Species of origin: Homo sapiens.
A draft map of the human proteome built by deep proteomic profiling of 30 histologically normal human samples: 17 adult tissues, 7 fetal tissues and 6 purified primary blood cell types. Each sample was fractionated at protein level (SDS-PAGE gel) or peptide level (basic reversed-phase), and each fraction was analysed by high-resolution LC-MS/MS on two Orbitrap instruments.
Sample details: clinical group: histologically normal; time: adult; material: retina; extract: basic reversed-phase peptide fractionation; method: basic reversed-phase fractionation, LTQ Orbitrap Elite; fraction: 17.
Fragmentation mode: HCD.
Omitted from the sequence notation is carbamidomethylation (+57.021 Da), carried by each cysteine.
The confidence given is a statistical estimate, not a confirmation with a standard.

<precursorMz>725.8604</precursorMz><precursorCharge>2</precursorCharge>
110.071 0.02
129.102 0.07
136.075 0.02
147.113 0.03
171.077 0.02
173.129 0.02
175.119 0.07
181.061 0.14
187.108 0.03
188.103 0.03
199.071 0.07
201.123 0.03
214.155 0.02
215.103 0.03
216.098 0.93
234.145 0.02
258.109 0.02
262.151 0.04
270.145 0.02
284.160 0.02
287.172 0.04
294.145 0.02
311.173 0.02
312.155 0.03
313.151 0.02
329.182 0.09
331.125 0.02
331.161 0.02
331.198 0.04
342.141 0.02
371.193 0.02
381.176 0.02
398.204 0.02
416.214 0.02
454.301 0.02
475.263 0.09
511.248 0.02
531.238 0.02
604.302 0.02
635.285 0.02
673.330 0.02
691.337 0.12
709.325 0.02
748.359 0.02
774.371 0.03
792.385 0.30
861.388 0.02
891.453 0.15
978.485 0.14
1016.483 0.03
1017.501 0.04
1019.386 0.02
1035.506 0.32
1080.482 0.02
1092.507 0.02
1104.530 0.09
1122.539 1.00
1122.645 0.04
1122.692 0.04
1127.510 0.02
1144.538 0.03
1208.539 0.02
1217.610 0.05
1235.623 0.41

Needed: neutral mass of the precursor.
That works out to 1449.706 Da: (m/z − 1.00728) × 2.

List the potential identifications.
1. SQISGSVTSENVSR - 99%

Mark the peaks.
173.13 int IS-CO | 175.12 y1 | 187.11 int SV | 188.10 a2 | 199.07 b2-NH3 | 201.12 int IS | 216.10 b2 | 262.15 y2 | 311.17 b3-H2O | 312.16 b3-NH3 | 329.18 b3 | 331.13 int SEN | 331.16 int SGSV | 398.20 b4-H2O | 416.21 b4 | 475.26 y4 | 604.30 y5 | 673.33 y6-H2O | 691.34 y6 | 774.37 y7-H2O | 792.39 y7 | 891.45 y8 | 978.49 y9 | 1017.50 y10-H2O | 1035.51 y10 | 1104.53 y11-H2O | 1122.54 y11 | 1217.61 y12-H2O | 1235.62 y12

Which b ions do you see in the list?
b2, b3 and b4.

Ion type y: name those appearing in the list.
y1, y2, y4, y5, y6, y7, y8, y9, y10, y11 and y12.